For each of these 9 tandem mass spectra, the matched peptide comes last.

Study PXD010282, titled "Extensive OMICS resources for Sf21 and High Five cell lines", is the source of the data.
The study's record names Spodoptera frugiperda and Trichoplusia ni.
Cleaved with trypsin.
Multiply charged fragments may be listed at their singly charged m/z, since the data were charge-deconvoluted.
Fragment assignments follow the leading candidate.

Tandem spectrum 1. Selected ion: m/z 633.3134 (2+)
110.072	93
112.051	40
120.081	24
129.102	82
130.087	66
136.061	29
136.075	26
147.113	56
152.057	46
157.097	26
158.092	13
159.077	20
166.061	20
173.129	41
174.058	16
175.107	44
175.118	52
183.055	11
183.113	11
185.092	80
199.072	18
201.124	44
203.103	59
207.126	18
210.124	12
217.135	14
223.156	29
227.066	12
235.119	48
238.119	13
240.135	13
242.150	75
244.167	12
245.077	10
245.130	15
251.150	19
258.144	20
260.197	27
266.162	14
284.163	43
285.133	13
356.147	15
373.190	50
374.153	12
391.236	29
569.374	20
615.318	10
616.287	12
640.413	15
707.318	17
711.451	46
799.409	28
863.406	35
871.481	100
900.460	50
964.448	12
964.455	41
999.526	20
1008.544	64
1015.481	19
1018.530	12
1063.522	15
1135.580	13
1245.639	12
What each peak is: H immonium 110.07 | F immonium 120.08 | y1-18 129.10 | y1-17 130.09 | y1 147.11 | a2 175.11 | b2-18 185.09 | b2 203.10 | int. VTG-18 240.14 | int. VTG 258.14 | y2-18 266.16 | b3-18 284.16 | y5 707.32 | y7-64 799.41 | y7 863.41 | y8-64 900.46 | b9-18 964.45 | y8 964.46 | y9-64 999.53 | y9 1063.52
Suggested sequence: TTVTGVEM[Oxidation]FHK (almost certain)
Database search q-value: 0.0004

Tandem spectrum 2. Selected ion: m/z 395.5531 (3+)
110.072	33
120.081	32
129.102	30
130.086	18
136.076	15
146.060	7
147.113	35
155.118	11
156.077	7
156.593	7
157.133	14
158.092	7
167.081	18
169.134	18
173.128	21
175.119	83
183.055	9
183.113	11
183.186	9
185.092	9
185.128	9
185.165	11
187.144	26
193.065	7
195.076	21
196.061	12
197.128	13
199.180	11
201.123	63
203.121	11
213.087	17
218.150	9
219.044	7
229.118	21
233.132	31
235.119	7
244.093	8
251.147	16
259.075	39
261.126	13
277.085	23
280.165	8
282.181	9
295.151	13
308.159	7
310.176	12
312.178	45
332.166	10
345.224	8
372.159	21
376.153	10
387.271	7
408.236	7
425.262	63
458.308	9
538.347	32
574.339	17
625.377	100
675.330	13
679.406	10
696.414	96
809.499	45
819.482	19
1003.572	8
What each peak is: H immonium 110.07 | y2(2+) 156.59 | int. LA-28 157.13 | y1-17 158.09 | y1 175.12 | int. LA 185.13 | a2 201.12 | b2 229.12 | int. M[Oxidation]L-28 233.13 | int. EM[Oxidation]-18 259.08 | int. M[Oxidation]L 261.13 | int. EM[Oxidation] 277.09 | y2-17 295.15 | y2 312.18 | int. M[Oxidation]LA 332.17 | b3 376.15 | y3-17 408.24 | y3 425.26 | y4 538.35 | y5 625.38 | y6 696.41 | y7 809.50
Suggested sequence: VEM[Oxidation]LASLLHR (almost certain)
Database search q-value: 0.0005

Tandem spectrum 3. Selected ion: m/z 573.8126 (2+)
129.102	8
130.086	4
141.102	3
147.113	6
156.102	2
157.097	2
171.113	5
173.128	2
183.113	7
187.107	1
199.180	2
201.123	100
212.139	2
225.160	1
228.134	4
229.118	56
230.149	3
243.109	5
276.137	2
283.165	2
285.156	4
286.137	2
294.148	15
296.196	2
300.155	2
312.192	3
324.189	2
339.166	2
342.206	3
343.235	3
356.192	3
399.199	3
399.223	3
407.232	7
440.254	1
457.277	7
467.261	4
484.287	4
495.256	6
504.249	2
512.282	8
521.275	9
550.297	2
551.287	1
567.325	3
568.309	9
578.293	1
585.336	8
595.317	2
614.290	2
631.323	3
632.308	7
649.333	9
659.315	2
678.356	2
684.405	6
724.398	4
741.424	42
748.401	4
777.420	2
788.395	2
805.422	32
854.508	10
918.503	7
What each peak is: y1-18 129.10 | y1-17 130.09 | y1 147.11 | int. GV 157.10 | int. IG 171.11 | a2 201.12 | int. VQ 228.13 | b2 229.12 | y2-64 230.15 | int. QN 243.11 | y2-18 276.14 | int. GVQ 285.16 | y2 294.15 | b3-18 324.19 | y3-64 343.24 | int. QNL 356.19 | int. GVQN 399.20 | b4 399.22 | y3 407.23 | y4-64 457.28 | y4-17 504.25 | y4 521.28 | y5-64 585.34 | y5-17 632.31 | y5 649.33 | y6-64 684.41 | y7-64 741.42 | y6 748.40 | y7-17 788.40 | y7 805.42 | y8-64 854.51 | y8 918.50
Suggested sequence: DLIGVQNLM[Oxidation]K (almost certain)
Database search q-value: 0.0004

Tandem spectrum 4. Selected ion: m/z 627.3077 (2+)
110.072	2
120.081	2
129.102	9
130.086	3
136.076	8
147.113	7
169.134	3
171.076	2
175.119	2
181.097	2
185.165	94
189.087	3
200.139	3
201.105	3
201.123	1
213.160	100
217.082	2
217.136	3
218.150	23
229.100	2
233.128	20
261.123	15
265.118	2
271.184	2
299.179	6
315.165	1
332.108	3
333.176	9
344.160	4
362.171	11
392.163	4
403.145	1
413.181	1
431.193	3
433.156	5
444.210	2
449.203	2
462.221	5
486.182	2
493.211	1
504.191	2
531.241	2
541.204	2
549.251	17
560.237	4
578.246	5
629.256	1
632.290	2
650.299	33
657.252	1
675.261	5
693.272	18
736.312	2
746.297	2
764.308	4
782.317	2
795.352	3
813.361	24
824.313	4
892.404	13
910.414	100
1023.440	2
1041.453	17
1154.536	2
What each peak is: y1-18 129.10 | y1-17 130.09 | Y immonium 136.08 | y1 147.11 | int. TS-18 171.08 | a2 185.17 | int. TS 189.09 | y2-18 200.14 | int. MP-28 201.11 | y2-17 201.12 | b2 213.16 | int. SE 217.08 | y2 218.15 | int. MP 229.10 | int. PY-28 233.13 | int. PY 261.12 | int. YT 265.12 | y3-18 315.17 | int. SED 332.11 | y3 333.18 | int. PYT-18 344.16 | int. PYT 362.17 | int. MPY 392.16 | int. SEDA 403.15 | int. TSED 433.16 | y4-18 444.21 | int. PYTS 449.20 | y4 462.22 | int. MPYT 493.21 | y5-18 531.24 | y5 549.25 | int. PYTSE 578.25 | y6-18 632.29 | y6 650.30 | int. PYTSED 693.27 | y7-18 795.35 | y7 813.36 | y8-18 892.40 | y8 910.41 | y9-18 1023.44 | y9 1041.45 | y10 1154.54
Suggested sequence: VLMPYTSEDAK (almost certain)
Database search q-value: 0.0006

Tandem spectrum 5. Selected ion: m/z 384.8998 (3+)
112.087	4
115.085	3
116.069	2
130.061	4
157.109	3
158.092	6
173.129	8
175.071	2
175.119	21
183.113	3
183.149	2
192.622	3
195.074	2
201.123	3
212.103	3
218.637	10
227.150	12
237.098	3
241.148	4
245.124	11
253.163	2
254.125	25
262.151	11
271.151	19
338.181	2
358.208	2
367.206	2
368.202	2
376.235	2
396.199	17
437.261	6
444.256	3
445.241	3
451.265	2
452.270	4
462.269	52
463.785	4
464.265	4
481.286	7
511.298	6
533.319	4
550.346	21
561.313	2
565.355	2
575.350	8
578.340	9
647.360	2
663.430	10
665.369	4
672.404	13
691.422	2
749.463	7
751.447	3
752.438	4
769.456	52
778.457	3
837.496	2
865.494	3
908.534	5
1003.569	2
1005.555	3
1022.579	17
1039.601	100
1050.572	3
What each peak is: R-17 immonium 112.09 | y1-18 157.11 | y1-17 158.09 | int. LS-28 173.13 | y1 175.12 | int. LS-18 183.11 | b3(2+) 192.62 | int. LS 201.12 | b4(2+) 241.15 | y2-17 245.12 | y2 262.15 | int. NR 271.15 | y3-17 358.21 | b3-17 367.21 | int. NRP 368.20 | y4-18 444.26 | y4-17 445.24 | y4 462.27 | b4-17 464.27 | b4 481.29 | y9-18(2+) 511.30 | a5 550.35 | b5-17 561.31 | y5 575.35 | b5 578.34 | a6 663.43 | y6 672.40 | b6 691.42 | y7-18 751.45 | y7 769.46 | b7 778.46 | y8-17 908.53 | y9-17 1022.58 | y9 1039.60
Suggested sequence: INRPPLSLSR (almost certain)
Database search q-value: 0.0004

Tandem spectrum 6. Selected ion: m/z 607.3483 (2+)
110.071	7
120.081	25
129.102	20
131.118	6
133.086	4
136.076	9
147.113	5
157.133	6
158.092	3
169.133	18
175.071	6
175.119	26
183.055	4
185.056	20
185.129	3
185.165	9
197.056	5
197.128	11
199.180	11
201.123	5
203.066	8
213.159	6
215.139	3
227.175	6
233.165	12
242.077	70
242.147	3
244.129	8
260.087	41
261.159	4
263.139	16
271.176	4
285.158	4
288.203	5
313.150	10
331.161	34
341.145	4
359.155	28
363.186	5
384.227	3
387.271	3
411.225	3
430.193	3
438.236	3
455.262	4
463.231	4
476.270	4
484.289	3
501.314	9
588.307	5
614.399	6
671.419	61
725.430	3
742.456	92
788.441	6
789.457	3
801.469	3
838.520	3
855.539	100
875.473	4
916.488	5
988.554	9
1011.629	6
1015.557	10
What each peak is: int. IA-28 157.13 | y1-17 158.09 | a2 175.07 | y1 175.12 | b2-18 185.06 | int. IA 185.13 | int. VI-28 185.17 | b2 203.07 | int. VI 213.16 | b3-18 242.08 | int. SGV 244.13 | b3 260.09 | y2-17 271.18 | int. GLN 285.16 | y2 288.20 | a4 331.16 | b4-18 341.15 | b4 359.16 | int. GLNV 384.23 | y3 387.27 | y4-17 484.29 | y4 501.31 | y5 614.40 | y6 671.42 | y7-17 725.43 | y7 742.46 | y8-17 838.52 | y8 855.54 | y10 1011.63
Suggested sequence: DSGVIAGLNVLR (almost certain)
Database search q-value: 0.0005 | Protein: Heat shock protein 68 (SFRICE007371.2, A0A2H1WPI7) | Taxon: Spodoptera frugiperda

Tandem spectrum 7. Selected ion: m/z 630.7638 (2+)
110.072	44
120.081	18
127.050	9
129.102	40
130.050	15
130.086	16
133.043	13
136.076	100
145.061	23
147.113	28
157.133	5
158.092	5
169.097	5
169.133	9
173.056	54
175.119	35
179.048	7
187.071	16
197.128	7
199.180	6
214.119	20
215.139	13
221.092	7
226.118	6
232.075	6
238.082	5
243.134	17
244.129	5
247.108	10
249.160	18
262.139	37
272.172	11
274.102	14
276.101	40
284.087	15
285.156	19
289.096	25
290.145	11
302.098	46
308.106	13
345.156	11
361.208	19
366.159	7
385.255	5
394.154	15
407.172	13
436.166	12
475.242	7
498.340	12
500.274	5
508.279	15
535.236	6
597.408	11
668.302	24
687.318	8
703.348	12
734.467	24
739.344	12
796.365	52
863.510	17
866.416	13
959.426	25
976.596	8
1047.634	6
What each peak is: F immonium 120.08 | y1-18 129.10 | y1-17 130.09 | C(cam) immonium 133.04 | Y immonium 136.08 | a2 145.06 | y1 147.11 | b2 173.06 | int. GE 187.07 | int. YG 221.09 | int. AC[Carbamidomethyl] 232.08 | y2-18 244.13 | y2 262.14 | a3 274.10 | b3-18 284.09 | int. GAC[Carbamidomethyl] 289.10 | b3 302.10 | int. C[Carbamidomethyl]F 308.11 | y3 361.21 | int. C[Carbamidomethyl]FV 407.17 | int. GAC[Carbamidomethyl]F 436.17 | y4 508.28 | y5 668.30 | y6 739.34 | y7 796.37 | y8 959.43
Suggested sequence: DGEYGAC[Carbamidomethyl]FVDK (almost certain)
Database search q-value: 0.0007

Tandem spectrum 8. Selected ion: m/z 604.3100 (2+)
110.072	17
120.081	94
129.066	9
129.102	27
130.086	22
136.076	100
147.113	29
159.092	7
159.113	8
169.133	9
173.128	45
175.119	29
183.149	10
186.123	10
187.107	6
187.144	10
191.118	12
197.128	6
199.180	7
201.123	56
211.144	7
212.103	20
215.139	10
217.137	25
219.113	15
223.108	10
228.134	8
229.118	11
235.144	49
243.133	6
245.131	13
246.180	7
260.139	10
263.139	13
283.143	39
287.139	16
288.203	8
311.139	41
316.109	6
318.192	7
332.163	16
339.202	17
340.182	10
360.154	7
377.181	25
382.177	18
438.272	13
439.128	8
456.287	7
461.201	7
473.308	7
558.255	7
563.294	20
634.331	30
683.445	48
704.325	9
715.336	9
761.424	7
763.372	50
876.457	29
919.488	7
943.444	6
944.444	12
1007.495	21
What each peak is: F immonium 120.08 | a2 173.13 | y1 175.12 | b2 201.12 | b3 332.16 | y5 563.29 | y6 634.33 | y7 763.37 | y8 876.46 | y9 1007.50
Suggested sequence: SLMIEAGSPFR (almost certain)
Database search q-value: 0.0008

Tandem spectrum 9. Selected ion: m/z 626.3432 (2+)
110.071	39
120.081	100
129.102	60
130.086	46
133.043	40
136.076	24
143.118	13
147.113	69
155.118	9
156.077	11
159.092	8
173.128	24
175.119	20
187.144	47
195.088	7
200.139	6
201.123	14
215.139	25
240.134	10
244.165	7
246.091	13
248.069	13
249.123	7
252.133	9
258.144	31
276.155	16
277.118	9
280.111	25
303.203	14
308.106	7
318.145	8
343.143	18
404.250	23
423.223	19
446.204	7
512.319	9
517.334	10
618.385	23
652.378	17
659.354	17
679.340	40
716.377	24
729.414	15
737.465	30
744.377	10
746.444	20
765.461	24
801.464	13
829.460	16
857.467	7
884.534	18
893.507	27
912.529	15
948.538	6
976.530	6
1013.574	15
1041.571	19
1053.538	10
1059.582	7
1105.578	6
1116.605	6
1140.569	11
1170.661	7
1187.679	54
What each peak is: F immonium 120.08 | y1-18 129.10 | y1-17 130.09 | y1 147.11 | y2-18 258.14 | y2 276.16 | y3 423.22 | b4 512.32 | b6-64 652.38 | b5 659.35 | b6 716.38 | b7-64 765.46 | a7 801.46 | b7 829.46 | b8-64 912.53 | a8 948.54 | b8 976.53 | b9-64 1041.57 | b9 1105.58
Suggested sequence: RELLM[Oxidation]GIFEK (almost certain)
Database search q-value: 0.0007